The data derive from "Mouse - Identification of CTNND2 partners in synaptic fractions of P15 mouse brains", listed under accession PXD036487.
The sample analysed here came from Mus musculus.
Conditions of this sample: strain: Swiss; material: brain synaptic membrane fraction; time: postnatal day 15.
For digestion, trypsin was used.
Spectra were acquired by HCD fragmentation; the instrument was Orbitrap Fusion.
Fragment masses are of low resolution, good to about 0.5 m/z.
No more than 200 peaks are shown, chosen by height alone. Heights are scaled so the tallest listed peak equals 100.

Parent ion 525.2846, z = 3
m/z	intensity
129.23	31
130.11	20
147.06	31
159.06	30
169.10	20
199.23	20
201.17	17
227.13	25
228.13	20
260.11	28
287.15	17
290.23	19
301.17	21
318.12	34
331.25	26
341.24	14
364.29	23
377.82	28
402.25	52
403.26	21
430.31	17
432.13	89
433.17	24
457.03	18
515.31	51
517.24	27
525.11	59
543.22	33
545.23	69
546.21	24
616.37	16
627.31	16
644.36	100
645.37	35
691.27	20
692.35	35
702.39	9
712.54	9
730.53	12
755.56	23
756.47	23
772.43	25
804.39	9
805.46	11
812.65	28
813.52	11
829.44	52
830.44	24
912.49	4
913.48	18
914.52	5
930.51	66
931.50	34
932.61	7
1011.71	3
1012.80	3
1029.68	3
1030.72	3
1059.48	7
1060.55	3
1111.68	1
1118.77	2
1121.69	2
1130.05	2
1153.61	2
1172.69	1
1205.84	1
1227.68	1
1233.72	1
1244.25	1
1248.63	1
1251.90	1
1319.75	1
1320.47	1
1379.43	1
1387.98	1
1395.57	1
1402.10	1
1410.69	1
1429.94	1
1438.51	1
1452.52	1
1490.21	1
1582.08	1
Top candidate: MWNLVTGQEIAALK
Probability: 99%
Could also be: nothing close
Mods: none
Elemental formula: C71H116N18O20S
Monoisotopic mass: 1572.8334 Da
Mass error: -0.9 ppm
Intensity explained: 58%
Backbone bonds with an ion: 12 of 13
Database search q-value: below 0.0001
Protein: Kinesin-like protein KIF21B (Kif21b, Q9QXL1)
Position in protein: 1334-1347
Taxon: Mus musculus
Precursor neutral mass: 1572.832 Da
Order not shown by the fragments: M1-W2
Peak assignments: y1 = 147.06 | y2 = 260.11 | y3 = 331.25 | y4 = 402.25 | y5 = 515.31 | y6 = 644.36 | y7 = 772.43 | y8 = 829.44 | y9 = 930.51 | y10 = 1029.68 | b2 = 318.12 | b3 = 432.13 | b4 = 545.23 | b9 = 1059.48 | y7-H2O^2 = 377.82 | y10-H2O = 1011.71 | a4 = 517.24 | a5 = 616.37 | b5-NH3 or y6-NH3 = 627.31 | imm(W) = 159.06 | b3 M+1 = 433.17 | b4 M+1 = 546.21 | y6 M+1 = 645.37 | y8 M+1 = 830.44 | y9 M+1 = 931.50 | b9 M+1 = 1060.55